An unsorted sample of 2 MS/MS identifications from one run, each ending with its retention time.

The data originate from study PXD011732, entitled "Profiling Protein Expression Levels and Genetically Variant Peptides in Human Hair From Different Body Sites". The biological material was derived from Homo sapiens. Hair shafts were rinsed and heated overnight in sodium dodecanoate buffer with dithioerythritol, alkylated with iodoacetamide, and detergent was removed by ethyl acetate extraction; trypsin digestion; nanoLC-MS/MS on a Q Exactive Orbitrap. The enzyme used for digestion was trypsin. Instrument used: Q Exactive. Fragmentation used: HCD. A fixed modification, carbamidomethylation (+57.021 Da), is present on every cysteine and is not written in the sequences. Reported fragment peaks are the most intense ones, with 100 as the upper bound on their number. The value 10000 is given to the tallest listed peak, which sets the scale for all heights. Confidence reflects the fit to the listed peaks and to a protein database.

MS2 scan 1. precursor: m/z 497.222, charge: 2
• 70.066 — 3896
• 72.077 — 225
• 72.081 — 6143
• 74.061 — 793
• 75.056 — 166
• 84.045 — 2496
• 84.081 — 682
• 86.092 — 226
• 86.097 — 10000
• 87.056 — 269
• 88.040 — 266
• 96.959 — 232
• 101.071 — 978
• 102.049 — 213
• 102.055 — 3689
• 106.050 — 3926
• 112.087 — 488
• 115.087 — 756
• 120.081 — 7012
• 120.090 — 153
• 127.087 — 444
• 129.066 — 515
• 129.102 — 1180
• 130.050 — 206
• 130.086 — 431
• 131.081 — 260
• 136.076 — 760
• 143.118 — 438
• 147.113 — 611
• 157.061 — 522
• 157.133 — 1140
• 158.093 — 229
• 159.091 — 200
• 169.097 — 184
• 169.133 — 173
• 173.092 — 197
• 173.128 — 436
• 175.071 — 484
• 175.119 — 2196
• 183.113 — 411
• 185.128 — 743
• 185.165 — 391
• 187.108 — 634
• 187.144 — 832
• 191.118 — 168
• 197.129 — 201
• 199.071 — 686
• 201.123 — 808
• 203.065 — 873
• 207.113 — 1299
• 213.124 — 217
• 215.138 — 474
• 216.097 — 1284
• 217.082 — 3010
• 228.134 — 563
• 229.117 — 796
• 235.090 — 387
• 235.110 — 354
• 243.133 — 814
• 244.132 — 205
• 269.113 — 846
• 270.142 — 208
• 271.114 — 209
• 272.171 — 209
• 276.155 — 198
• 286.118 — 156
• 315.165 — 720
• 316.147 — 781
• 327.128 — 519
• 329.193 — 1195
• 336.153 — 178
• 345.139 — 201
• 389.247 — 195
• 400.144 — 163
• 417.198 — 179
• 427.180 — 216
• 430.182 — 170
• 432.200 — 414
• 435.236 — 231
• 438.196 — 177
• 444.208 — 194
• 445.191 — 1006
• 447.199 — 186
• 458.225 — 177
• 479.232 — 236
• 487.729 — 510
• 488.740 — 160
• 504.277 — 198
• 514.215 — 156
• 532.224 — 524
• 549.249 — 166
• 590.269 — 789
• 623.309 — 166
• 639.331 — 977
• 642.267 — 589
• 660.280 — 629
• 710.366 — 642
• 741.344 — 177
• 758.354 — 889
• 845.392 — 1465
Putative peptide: SDLESQVES
Reliability: very high, 99%
Fragment annotation: imm L/I at 86.097 | imm V at 72.081 | y1 at 106.050 | imm E at 102.055 | y2-H2O at 217.082 | imm E-H2O at 84.045 | b4 at 445.191 | imm Q at 101.071 | b2 at 203.065 | b3 at 316.147 | internal SQV at 315.165 | b6 at 660.280 | b6-H2O at 642.267 | b5 at 532.224 | internal ESQ-H2O at 327.128 | a2 at 175.071 | y2 at 235.090 | y1-H2O at 88.040 | b4-H2O at 427.180 | internal ESQ at 345.139 | y4-H2O at 444.208 | a4 at 417.198 | b7-H2O at 741.344 | internal LESQ at 458.225 | y5 at 549.249 | b5-H2O at 514.215
tR = 35.2 min

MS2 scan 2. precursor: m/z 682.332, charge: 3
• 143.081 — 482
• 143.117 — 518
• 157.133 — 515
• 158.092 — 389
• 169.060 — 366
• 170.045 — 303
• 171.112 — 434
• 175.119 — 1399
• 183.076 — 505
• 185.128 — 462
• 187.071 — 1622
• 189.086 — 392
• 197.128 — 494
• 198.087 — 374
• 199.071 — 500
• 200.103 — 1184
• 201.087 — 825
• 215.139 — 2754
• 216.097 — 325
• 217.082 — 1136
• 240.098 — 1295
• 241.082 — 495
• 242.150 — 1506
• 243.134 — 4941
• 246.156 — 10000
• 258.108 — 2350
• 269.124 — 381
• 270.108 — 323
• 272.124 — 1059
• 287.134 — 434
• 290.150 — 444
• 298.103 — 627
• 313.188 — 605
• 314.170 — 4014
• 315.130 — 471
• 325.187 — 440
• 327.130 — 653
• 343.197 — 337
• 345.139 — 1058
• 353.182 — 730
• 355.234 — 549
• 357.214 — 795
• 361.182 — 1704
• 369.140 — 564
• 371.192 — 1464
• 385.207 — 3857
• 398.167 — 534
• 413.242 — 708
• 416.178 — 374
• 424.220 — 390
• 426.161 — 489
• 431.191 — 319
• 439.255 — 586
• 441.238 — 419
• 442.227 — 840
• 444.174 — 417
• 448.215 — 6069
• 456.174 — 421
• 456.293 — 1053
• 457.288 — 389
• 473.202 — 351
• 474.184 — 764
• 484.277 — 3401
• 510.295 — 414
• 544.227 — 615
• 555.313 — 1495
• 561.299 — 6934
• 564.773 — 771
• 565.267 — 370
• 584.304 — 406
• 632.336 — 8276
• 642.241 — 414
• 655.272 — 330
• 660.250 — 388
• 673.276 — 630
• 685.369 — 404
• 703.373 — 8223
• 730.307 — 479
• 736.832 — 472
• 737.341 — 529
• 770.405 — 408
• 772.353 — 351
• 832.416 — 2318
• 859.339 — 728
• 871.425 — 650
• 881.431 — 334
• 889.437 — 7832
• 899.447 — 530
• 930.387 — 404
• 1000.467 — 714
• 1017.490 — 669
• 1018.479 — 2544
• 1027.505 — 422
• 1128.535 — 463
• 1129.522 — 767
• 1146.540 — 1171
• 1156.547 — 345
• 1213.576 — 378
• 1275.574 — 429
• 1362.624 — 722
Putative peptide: LEAAVAQSEQQ[+0.9840]GEAALSDAR
Reliability: very high, 98%
Fragment annotation: y2 at 246.156 | y6 at 632.336 | y7 at 703.373 | y9 at 889.437 | y5 at 561.299 | y4 at 448.215 | b2 at 243.134 | b3 at 314.170 | b4 at 385.207 | b5 at 484.277 | a2 at 215.139 | y10 at 1018.479 | internal EQ at 258.108 | y8 at 832.416 | y3 at 361.182 | internal Q[+0.9840]G at 187.071 | internal AAV at 242.150 | b6 at 555.313 | internal EAAV at 371.192 | y1 at 175.119 | internal EQ-H2O at 240.098 | internal AQ at 200.103 | y11 at 1146.540 | internal SE at 217.082 | internal EAA at 272.124 | internal QSE at 345.139 | internal EA at 201.087 | a4 at 357.214 | y11-H2O++ at 564.773 | internal SEQQ[+0.9840] at 474.184 | y13 at 1362.624 | y10-H2O at 1000.467 | internal QSE-H2O at 327.130 | y9-H2O at 871.425 | internal AAVA at 313.188 | b9 at 899.447 | y14-H2O++ isotope at 737.341 | internal AV-CO at 143.117 | internal AL-CO at 157.133 | internal EA-H2O at 183.076 | internal SE-H2O at 199.071 | internal AA at 143.081 | y14-H2O++ at 736.832 | internal QQ[+0.9840]G at 315.130 | y11-H2O at 1128.535 | internal AL at 185.128 | internal AQS at 287.134 | internal AV at 171.112 | y12 at 1275.574 | b10 at 1027.505 | internal EQQ[+0.9840]G at 444.174 | b8 at 770.405 | y7-H2O at 685.369 | internal SE-CO at 189.086 | y1-NH3 at 158.092 | internal AQS-H2O at 269.124 | b12 at 1213.576 | internal AQSE at 416.178 | internal QSEQ at 473.202 | y15-H2O++ at 772.353 | b11 at 1156.547 | internal AALS at 343.197 | b9-H2O at 881.431 | y4-NH3++ at 216.097 | y4-NH3 at 431.191
tR = 67.7 min